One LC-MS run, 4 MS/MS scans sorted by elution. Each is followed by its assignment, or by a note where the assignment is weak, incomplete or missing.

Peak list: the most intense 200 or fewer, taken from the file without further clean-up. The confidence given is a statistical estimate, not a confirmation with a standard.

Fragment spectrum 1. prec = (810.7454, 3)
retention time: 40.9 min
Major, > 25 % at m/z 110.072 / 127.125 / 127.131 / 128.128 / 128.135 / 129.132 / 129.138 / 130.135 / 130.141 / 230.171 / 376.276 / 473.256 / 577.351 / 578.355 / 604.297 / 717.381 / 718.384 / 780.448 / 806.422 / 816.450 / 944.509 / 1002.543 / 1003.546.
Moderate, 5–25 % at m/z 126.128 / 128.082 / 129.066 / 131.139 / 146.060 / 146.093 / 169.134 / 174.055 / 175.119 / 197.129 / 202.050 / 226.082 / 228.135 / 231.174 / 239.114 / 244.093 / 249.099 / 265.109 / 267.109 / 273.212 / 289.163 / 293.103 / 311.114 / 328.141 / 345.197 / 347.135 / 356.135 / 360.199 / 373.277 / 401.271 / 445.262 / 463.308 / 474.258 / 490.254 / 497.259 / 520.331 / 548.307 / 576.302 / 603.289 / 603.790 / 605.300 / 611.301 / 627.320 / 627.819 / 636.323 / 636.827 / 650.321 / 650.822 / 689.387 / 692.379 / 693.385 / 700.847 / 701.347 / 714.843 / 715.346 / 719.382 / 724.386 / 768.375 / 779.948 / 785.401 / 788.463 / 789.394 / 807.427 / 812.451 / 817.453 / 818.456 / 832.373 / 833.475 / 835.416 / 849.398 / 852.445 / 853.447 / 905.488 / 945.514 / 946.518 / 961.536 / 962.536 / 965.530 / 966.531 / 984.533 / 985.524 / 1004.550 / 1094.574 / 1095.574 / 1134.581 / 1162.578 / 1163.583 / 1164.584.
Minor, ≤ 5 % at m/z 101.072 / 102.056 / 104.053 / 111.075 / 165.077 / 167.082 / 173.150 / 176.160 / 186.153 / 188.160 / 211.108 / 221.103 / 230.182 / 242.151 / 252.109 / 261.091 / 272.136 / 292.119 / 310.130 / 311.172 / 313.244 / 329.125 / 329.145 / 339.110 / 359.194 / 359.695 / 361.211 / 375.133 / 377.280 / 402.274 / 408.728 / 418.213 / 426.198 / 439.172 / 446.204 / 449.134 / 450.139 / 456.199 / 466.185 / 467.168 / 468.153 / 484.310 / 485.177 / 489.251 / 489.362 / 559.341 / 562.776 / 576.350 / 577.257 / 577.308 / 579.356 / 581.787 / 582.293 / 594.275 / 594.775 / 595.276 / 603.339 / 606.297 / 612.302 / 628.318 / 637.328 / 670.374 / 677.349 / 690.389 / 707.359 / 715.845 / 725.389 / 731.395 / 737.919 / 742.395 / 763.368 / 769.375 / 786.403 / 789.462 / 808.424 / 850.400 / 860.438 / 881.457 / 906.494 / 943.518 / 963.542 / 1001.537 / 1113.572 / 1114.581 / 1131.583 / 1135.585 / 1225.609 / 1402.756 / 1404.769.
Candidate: (+229.16)-DQMLVQW(+31.99)HEPVNDGGSK(+229.16) (confidence 0.90)
Mods: a TMT 6/10/11-plex tag on the N-terminus, dioxidation on W7 and a TMT 6/10/11-plex tag on K17
Theoretical neutral mass: 2429.2051 Da
Precursor mass error: +3.8 ppm
Bond coverage: 16 of 16
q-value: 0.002
Organism: Mus musculus
Fragment ions:
101.072: Q immonium
102.056: E immonium
104.053: M immonium
110.072: H immonium
111.075: H immonium iso1
126.128: reporter
127.125: reporter
127.131: reporter
128.128: reporter
128.135: reporter
129.132: reporter
129.138: reporter
130.135: reporter
130.141: reporter
131.139: reporter
169.134: internal PV-CO
197.129: internal PV
228.135: internal VQ
230.171: cleaved tag
231.174: cleaved tag iso1
239.114: internal HE-CO
249.099: internal HE-H2O
267.109: internal HE
311.172: internal PVN
328.141: internal W(+31.99)H-CO
329.145: internal VND
345.197: b1
347.135: internal QW(+31.99)
356.135: internal W(+31.99)H
376.276: y1
377.280: y1 iso1
426.198: internal PVND
445.262: a2
446.204: internal VQW(+31.99)
463.308: y2
467.168: internal W(+31.99)HE-H2O
473.256: b2
474.258: b2 iso1
485.177: internal W(+31.99)HE
520.331: y3
559.341: y4-H2O
576.302: a3
577.308: a3 iso1
577.351: y4
578.355: y4 iso1
579.356: y4 iso2
604.297: b3
605.300: b3 iso1
650.321: b8²⁺
650.822: b8²⁺ iso1
689.387: a4
690.389: a4 iso1
692.379: y5
693.385: y5 iso1
714.843: b9²⁺
715.346: b9²⁺ iso1
715.845: b9²⁺ iso2
717.381: b4
718.384: b4 iso1
719.382: b4 iso2
763.368: b10²⁺
789.394: y6-NH3
806.422: y6
807.427: y6 iso1
808.424: y6 iso2
816.450: b5
817.453: b5 iso1
818.456: b5 iso2
905.488: y7
906.494: y7 iso1
944.509: b6
945.514: b6 iso1
946.518: b6 iso2
984.533: y8-H2O
985.524: y8-NH3
1002.543: y8
1003.546: y8 iso1
1004.550: y8 iso2
1113.572: y9-H2O
1114.581: y9-H2O iso1
1131.583: y9
1134.581: a7
1135.585: a7 iso1
1162.578: b7
1163.583: b7 iso1
1164.584: b7 iso2

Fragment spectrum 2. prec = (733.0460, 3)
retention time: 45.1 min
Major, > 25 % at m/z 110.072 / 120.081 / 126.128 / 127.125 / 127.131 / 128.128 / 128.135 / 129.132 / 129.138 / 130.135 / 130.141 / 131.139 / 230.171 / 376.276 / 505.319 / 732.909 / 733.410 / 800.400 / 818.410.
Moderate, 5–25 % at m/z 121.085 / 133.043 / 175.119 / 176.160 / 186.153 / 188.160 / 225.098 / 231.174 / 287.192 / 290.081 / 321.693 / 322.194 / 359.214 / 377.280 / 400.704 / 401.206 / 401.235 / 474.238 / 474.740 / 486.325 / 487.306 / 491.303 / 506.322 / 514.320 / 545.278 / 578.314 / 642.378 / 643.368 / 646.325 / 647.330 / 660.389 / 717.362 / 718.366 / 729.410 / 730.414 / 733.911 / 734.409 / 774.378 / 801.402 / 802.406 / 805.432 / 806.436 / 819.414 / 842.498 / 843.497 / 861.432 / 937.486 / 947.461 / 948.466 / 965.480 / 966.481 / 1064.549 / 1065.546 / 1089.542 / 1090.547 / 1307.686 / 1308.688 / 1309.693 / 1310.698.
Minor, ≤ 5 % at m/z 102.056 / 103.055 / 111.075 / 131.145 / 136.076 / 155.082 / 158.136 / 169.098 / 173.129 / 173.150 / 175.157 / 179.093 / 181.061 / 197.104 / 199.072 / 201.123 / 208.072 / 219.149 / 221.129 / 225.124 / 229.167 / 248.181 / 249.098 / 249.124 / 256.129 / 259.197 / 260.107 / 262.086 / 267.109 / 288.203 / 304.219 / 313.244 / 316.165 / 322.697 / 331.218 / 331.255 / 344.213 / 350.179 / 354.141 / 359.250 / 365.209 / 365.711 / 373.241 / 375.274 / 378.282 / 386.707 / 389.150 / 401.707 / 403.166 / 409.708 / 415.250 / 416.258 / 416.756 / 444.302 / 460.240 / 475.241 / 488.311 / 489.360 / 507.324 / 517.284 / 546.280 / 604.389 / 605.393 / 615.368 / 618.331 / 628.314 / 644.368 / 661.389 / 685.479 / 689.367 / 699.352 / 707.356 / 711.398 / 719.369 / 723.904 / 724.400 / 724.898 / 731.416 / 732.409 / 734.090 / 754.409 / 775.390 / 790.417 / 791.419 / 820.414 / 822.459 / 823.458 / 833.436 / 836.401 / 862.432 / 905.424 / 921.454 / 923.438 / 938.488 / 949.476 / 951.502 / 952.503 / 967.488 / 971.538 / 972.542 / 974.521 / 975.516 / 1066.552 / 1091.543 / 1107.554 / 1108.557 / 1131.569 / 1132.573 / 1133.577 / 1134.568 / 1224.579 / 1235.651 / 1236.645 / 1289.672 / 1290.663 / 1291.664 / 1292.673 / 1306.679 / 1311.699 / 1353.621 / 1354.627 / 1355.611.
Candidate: (+229.16)-QK(+229.16)EM(+15.99)DEAATAEERGR isolated at M+2 (confidence 0.99)
Mods: a TMT 6/10/11-plex tag on the N-terminus, a TMT 6/10/11-plex tag on K2 and oxidation on M4
Theoretical neutral mass: 2194.1054 Da
Bond coverage: 8 of 14
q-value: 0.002
Organism: Mus musculus
Fragment ions:
102.056: E immonium
126.128: reporter
127.125: reporter
127.131: reporter
128.128: reporter
128.135: reporter
129.132: reporter
129.138: reporter
130.135: reporter
130.141: reporter
131.139: reporter
131.145: reporter
175.119: y1
230.171: cleaved tag
231.174: cleaved tag iso1
350.179: y6-H2O²⁺
400.704: y7-H2O²⁺
401.206: y7-H2O²⁺ iso1
401.707: y7-H2O²⁺ iso2
409.708: y7²⁺
517.284: y4
545.278: y10²⁺
618.331: b6²⁺
628.314: y5-H2O
646.325: y5
647.330: y5 iso1
689.367: b8²⁺
699.352: y6-H2O
717.362: y6
718.366: y6 iso1
719.369: y6 iso2
800.400: y7-H2O
801.402: y7-H2O iso1
802.406: y7-H2O iso2
818.410: y7
819.414: y7 iso1
820.414: y7 iso2
974.521: b4-NH3
975.516: b4-NH3 iso1
1089.542: y10
1090.547: y10 iso1
1091.543: y10 iso2
1235.651: b6
1236.645: b6 iso1
1289.672: b7-NH3
1306.679: b7
1307.686: b7 iso1
1308.688: b7 iso2
1309.693: b7 iso3

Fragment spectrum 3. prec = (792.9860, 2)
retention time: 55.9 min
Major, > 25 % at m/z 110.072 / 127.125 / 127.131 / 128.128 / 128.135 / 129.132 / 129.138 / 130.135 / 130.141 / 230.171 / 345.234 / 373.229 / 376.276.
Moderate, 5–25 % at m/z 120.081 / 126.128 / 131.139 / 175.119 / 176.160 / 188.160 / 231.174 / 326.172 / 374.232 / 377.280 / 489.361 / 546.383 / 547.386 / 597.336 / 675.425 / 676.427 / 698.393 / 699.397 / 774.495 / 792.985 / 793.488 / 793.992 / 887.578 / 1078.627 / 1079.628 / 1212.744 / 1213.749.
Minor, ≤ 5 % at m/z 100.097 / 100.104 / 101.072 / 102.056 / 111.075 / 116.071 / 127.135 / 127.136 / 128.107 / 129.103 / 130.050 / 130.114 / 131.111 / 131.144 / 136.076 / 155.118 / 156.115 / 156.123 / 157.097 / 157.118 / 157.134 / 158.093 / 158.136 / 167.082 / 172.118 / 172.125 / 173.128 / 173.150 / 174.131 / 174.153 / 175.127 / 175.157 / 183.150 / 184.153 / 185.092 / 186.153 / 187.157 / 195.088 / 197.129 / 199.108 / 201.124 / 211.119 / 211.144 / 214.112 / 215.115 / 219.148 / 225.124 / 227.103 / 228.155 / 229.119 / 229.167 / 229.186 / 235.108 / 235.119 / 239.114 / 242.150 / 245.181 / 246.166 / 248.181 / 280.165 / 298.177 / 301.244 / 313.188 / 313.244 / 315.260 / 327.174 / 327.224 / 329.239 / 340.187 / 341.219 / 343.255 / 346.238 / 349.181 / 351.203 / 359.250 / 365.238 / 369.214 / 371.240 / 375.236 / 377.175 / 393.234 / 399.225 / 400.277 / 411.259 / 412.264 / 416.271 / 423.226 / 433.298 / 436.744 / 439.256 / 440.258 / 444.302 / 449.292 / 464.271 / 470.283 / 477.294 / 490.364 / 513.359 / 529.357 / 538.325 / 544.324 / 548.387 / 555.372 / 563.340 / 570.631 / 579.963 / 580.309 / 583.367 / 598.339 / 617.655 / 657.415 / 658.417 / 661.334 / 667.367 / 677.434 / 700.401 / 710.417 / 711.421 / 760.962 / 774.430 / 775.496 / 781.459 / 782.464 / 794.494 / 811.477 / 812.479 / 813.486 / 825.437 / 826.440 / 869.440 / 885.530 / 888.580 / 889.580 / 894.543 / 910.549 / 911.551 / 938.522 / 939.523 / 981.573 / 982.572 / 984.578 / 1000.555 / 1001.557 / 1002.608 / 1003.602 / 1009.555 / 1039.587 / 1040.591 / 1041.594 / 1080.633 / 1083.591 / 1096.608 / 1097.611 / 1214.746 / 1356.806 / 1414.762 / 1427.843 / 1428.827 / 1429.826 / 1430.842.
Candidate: (+229.16)-E(+14.02)PIDIVEGIK(+229.16) (confidence 0.90)
Mods: a TMT 6/10/11-plex tag on the N-terminus, methylation on E1 and a TMT 6/10/11-plex tag on K10
Theoretical neutral mass: 1583.9540 Da
Precursor mass error: +2.2 ppm
Bond coverage: 9 of 9
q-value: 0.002
Organism: Mus musculus
Fragment ions:
102.056: E immonium
126.128: reporter
127.125: reporter
127.131: reporter
127.135: reporter
127.136: reporter
128.128: reporter
128.135: reporter
129.132: reporter
129.138: reporter
130.135: reporter
130.141: reporter
131.139: reporter
131.144: reporter
230.171: cleaved tag
231.174: cleaved tag iso1
326.172: internal PID
327.174: internal PID iso1
345.234: a1
346.238: a1 iso1
359.250: y1-NH3
373.229: b1
374.232: b1 iso1
375.236: b1 iso2
376.276: y1
377.280: y1 iso1
399.225: internal IVEG
439.256: internal PIDI
440.258: internal PIDI iso1
470.283: b2
489.361: y2
490.364: y2 iso1
529.357: y3-NH3
538.325: internal PIDIV
546.383: y3
547.386: y3 iso1
548.387: y3 iso2
555.372: a3
583.367: b3
657.415: y4-H2O
658.417: y4-H2O iso1
667.367: internal PIDIVE
675.425: y4
676.427: y4 iso1
677.434: y4 iso2
698.393: b4
699.397: b4 iso1
700.401: b4 iso2
774.495: y5
775.496: y5 iso1
792.985: precursor²⁺
793.488: precursor²⁺ iso1
793.992: precursor²⁺ iso2
794.494: precursor²⁺ iso3
811.477: b5
812.479: b5 iso1
813.486: b5 iso2
887.578: y6
888.580: y6 iso1
889.580: y6 iso2
910.549: b6
911.551: b6 iso1
1002.608: y7
1039.587: b7
1040.591: b7 iso1
1041.594: b7 iso2
1096.608: b8
1097.611: b8 iso1
1212.744: y9
1213.749: y9 iso1
1214.746: y9 iso2

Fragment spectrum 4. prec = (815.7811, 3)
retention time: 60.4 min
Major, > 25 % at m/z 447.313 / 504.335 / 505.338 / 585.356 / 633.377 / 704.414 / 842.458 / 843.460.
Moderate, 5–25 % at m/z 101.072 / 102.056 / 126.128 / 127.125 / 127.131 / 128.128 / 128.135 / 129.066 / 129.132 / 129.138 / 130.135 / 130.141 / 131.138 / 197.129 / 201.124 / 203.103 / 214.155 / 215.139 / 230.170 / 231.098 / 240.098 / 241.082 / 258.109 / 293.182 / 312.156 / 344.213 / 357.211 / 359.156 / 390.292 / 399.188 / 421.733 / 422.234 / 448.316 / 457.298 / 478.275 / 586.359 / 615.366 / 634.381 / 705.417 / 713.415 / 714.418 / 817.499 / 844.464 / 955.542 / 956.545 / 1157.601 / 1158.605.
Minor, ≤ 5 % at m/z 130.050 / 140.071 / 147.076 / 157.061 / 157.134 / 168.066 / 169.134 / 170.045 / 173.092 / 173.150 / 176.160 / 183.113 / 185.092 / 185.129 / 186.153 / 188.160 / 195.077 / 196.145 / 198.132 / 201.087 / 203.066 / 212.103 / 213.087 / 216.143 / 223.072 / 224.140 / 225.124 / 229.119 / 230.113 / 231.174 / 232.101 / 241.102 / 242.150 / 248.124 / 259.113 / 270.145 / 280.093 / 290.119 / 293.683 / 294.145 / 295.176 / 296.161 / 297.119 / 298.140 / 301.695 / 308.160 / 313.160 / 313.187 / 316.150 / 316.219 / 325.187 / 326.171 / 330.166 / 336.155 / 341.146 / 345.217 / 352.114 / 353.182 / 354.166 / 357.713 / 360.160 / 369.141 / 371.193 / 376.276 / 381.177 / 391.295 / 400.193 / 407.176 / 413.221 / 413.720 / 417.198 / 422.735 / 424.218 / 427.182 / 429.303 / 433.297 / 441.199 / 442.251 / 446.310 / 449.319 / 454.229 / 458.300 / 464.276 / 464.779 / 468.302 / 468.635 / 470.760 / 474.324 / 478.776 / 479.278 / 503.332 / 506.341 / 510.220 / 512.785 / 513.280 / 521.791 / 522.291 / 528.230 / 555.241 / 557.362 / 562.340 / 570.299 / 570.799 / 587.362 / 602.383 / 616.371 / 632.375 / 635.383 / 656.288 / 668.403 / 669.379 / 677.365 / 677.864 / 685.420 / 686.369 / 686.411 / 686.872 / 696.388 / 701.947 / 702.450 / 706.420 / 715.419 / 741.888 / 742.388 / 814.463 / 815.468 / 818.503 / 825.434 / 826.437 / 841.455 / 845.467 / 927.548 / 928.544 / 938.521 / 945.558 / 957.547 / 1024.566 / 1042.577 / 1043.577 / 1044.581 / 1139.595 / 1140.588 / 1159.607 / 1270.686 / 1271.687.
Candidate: unassigned

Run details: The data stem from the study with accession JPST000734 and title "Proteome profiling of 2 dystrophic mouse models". Organism: Mus musculus. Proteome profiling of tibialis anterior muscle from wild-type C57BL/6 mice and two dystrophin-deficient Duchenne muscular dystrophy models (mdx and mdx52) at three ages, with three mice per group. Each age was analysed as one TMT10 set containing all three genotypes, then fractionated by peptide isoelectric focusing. Experimental condition: strain: C57BL/6 background; material: tibialis anterior muscle; health: mixed: healthy and Duchenne muscular dystrophy models; time: 16 weeks of age; multiplexed genotypes: wild type, mdx, mdx52 (3 mice each); fraction: IEF fraction 45. Proteolysis was carried out with trypsin. Spectra were recorded on Q Exactive using HCD fragmentation.